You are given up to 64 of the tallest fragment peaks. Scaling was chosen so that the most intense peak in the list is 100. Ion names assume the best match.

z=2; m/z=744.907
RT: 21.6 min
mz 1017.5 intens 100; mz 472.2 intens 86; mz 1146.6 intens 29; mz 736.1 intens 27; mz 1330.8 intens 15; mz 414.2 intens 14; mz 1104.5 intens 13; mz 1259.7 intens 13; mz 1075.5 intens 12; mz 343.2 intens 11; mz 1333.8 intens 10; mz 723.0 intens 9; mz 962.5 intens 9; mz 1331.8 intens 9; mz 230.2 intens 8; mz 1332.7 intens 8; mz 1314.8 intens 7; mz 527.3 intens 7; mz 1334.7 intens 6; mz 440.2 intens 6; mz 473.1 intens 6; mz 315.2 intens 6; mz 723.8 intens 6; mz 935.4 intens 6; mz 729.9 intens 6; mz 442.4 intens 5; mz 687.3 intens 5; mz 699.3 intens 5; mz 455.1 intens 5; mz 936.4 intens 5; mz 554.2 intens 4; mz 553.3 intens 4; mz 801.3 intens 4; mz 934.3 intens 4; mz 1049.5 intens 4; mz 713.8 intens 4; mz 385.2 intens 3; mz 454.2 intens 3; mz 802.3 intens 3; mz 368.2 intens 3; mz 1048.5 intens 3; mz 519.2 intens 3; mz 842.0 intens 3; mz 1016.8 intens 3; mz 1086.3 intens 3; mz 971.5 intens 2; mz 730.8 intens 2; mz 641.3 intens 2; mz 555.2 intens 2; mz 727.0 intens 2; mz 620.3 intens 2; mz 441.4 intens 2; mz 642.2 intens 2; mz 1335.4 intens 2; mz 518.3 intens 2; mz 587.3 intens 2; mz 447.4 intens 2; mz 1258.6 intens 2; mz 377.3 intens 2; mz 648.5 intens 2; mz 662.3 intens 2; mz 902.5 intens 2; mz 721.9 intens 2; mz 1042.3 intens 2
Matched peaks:
385.2	y3
472.2	y4
962.5	y8
1075.5	y9
1146.6	y10
343.2	b1
414.2	b2
527.3	b3
687.3	b4
801.3	b5
902.5	b6
1017.5	b7
1104.5	b8
1314.8	b10
368.2	y3-NH3
454.2	y4-H2O
315.2	a1
736.1	parent-H2O++
473.1	y4 13C
Peptide candidates:
1) (+229.16)-IALC(+57.02)NTDSPLR 99%
Modifications: a TMT 6/10/11-plex tag on the N-terminus and carbamidomethylation on C4
Molecular formula: C60[13C]4H110N17[15N]O20S
Matched intensity: 64%
Bonds covered: 9 of 10
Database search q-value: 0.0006
Cleavage: one end was not made by the enzyme

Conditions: Source organism: Mus musculus. Liver proteomes from male and female mice of 58 Collaborative Cross inbred strains were profiled to study genetic and sex regulation of protein abundance and map protein QTLs. Samples were multiplexed in twelve TMT11plex sets with a pooled reference channel, each fractionated before LC-MS/MS. Enzymatic digestion was performed using trypsin. Instrument: Orbitrap Fusion Lumos, CID. Fragments were measured at unit resolution, so match them within 0.5 m/z.